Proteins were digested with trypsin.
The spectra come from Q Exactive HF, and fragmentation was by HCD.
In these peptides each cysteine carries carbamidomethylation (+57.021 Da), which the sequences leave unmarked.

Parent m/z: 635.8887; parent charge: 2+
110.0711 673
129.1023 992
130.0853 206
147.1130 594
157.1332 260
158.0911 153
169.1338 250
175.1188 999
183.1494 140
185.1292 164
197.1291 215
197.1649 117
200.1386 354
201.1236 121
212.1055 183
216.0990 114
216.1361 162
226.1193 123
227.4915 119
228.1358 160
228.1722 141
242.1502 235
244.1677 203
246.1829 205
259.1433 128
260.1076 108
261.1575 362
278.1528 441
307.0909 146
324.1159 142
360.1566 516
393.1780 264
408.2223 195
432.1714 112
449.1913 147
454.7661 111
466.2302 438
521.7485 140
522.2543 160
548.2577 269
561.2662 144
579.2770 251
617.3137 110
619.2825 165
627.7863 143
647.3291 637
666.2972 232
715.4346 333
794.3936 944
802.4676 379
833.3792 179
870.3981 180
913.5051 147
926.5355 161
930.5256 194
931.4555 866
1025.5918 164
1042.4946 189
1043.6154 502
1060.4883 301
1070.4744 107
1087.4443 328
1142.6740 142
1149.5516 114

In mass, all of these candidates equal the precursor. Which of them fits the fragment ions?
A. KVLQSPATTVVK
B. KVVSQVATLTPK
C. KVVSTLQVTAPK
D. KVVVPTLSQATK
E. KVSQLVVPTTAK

A

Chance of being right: 99%
What each peak is:
| m/z | ion |
|---|---|
| 147.1130 | y1 |
| 246.1829 | y2 |
| 715.4346 | y7 |
| 802.4676 | y8 |
| 930.5256 | y9 |
| 1043.6154 | y10 |
| 1142.6740 | y11 |
| 228.1722 | b2 |
| 926.5355 | b9 |
| 1025.5918 | b10 |
| 129.1023 | y1-H2O |
| 130.0853 | y1-NH3 |
| 913.5051 | y9-NH3 |
| 454.7661 | b9-H2O²⁺ |